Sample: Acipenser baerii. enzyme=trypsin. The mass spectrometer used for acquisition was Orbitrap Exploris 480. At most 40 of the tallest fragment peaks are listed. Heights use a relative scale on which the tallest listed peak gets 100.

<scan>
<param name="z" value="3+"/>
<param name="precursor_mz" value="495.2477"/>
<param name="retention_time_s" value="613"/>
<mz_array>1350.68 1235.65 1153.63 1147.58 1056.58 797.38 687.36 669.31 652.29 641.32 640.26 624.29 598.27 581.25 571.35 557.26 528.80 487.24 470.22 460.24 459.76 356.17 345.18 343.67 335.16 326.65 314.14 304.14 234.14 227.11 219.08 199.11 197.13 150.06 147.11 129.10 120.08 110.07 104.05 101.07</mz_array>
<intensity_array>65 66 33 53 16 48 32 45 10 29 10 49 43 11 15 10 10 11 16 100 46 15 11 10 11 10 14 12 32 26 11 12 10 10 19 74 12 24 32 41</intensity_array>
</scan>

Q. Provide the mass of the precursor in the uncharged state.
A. Mass (neutral) 1482.721 Da, computed as (m/z − 1.00728) × 3.

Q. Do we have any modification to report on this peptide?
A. No, none.

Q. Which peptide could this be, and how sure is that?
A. AFHNQAQINPESK (0.99)

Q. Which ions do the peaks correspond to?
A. {"147.11": "y1", "234.14": "y2", "460.24": "y4", "356.17": "b3", "470.22": "b4", "598.27": "b5", "669.31": "b6", "335.16": "b6 2+", "797.38": "b7", "345.18": "y3-H2O", "557.26": "y5-NH3", "581.25": "b5-NH3", "652.29": "b6-NH3", "326.65": "b6-NH3 2+", "641.32": "a6", "199.11": "internal PE-CO", "227.11": "internal PE", "314.14": "internal PES", "101.07": "immonium Q", "110.07": "immonium H", "120.08": "immonium F"}

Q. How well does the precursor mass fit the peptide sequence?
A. A theoretical m/z of 495.2478 puts the error at -0.2 ppm.

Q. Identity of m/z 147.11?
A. m/z 147.11, ion y1, the last residue (K), charge 1+.